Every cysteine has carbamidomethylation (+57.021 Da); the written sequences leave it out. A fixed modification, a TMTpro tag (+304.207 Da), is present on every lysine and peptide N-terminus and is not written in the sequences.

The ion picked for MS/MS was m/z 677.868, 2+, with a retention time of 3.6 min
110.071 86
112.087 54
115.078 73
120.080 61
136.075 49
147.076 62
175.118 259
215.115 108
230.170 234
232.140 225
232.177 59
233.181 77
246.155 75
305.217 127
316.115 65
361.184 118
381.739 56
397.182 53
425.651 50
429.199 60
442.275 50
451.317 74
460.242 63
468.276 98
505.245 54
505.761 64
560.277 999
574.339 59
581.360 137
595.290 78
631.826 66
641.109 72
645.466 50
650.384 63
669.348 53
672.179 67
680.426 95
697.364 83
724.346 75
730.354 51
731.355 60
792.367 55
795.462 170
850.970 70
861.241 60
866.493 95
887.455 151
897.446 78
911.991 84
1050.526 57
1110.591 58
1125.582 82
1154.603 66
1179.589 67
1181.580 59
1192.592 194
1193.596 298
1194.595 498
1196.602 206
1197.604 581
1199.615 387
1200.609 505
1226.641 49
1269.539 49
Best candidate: YLVDAEQGR
Estimated confidence: 99%
Modifications: only the fixed ones
Molecular formula: C53[13C]7H96N14[15N]2O19
Calculated mass: 1353.7213 Da
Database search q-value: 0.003
Observed mass: 1353.721 Da
Peptide ends: one end was not made by the enzyme
Order taken from the database: E6-Q7
What each peak is: 112.09 -> imm(R-NH3); 136.08 -> imm(Y); 175.12 -> y1; 215.12 -> y2-NH3; 232.14 -> y2; 316.12 -> int DAE; 468.28 -> b1; 560.28 -> y5; 581.36 -> b2; 669.35 -> prec-NH3^2+; 680.43 -> b3; 795.46 -> b4; 866.49 -> b5; 887.46 -> y8

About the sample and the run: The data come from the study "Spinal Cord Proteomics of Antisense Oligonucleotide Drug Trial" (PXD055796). The sample was prepared from Homo sapiens. Experimental condition: run type: fraction series; material: spinal cord tissue; extract: high-pH reversed-phase peptide fraction; fraction: 60. Proteolysis: trypsin. MS/MS on Orbitrap Astral, fragmentation by HCD.